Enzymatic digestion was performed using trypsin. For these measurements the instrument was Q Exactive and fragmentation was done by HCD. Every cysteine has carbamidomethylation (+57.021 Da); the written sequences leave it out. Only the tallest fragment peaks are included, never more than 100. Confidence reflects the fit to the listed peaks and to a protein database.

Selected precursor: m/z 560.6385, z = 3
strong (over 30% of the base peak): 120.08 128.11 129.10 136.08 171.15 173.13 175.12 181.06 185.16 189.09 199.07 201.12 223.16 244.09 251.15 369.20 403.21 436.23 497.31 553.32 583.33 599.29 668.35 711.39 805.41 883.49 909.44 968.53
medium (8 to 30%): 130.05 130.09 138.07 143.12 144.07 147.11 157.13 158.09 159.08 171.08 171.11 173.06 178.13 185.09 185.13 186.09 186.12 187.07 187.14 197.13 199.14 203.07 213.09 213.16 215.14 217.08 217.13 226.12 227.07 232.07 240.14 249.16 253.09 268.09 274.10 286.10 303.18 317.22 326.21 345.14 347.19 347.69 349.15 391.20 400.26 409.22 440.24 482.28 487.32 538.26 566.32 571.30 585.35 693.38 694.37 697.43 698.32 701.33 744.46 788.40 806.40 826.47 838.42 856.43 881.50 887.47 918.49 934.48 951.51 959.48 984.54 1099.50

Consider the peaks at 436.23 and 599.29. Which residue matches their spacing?
The gap comes to 163.06. The residue that fits is tyrosine (Y), residue mass 163.06.

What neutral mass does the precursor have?
M = (m/z − 1.00728) × 3 = 1678.894 Da.

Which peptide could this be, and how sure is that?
{"HIANYISGIQTIGHR": "near certain"}

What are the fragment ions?
175.12,y1
599.29,b5
136.08,imm Y
583.33,y5
711.39,y6
968.53,y9
223.16,a2
251.15,b2
436.23,b4
369.20,y3
856.43,b8
482.28,y4
571.30,a5
694.37,b6-H2O
881.50,y8
347.19,y6-H2O^2+
409.22,internal TIGH
951.51,b9-H2O
391.20,b7-H2O^2+
693.38,y6-H2O
158.09,y1-NH3
838.42,b8-H2O
347.69,b6-H2O^2+
349.15,internal ANY